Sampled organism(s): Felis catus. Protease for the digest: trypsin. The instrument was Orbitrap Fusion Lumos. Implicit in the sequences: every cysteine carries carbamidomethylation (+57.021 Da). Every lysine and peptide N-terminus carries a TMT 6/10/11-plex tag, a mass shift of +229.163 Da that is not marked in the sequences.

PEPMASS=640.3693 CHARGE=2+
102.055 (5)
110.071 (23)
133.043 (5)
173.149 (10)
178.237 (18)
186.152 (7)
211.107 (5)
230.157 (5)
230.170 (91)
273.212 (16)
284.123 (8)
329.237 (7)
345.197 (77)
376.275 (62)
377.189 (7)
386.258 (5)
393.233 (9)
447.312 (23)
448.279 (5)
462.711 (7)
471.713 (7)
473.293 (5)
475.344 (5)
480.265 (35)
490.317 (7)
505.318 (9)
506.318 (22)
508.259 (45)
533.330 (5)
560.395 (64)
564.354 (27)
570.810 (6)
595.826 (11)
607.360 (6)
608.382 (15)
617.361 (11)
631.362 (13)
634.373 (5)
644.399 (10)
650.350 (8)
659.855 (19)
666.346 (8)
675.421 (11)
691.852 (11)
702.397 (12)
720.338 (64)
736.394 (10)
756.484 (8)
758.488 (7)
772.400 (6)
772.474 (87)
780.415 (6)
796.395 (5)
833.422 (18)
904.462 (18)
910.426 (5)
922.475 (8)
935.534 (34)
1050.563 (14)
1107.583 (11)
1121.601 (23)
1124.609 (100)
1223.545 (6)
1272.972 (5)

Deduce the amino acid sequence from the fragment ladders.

The precursor's neutral mass is 1278.724 Da, given m/z 640.3693 and charge 2+.

The y series is read from the C-terminus and starts from water plus a proton (19.018):
y1 376.275: +357.257 = K(+229.16)
y2 447.312: +71.037 = A
y3 560.395: +113.083 = L/I
y4 675.421: +115.026 = D
y5 772.474: +97.053 = P
y6 935.534: +163.060 = Y
Beyond the last y ion, up to the whole peptide (MH+): 344.20 = D with the terminal +229.16

In the b series, reading runs from the N-terminus and begins at a proton (1.007):
b1 345.197: +344.190 = D with the terminal +229.16
b2 508.259: +163.062 = Y
b4 720.338: +212.079 = tentatively D + P, order unknown
b5 833.422: +113.084 = L/I
b6 904.462: +71.040 = A
Last b ion to whole peptide (MH+, less water): 357.26 = K(+229.16)

With a calculated mass of 1278.723 Da, DYPDLAK is the matched peptide. Note that the steps do not separate L from I.

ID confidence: 99%
Peak identities: intact tag (230.170); b1 (345.197); y1 (376.275); y2 (447.312); a2 (480.265); b2 (508.259); y3 (560.395); parent-H2O(2+) (631.362); y4 (675.421); b4 (720.338); y5 (772.474); b5 (833.422); b6 (904.462); y6 (935.534)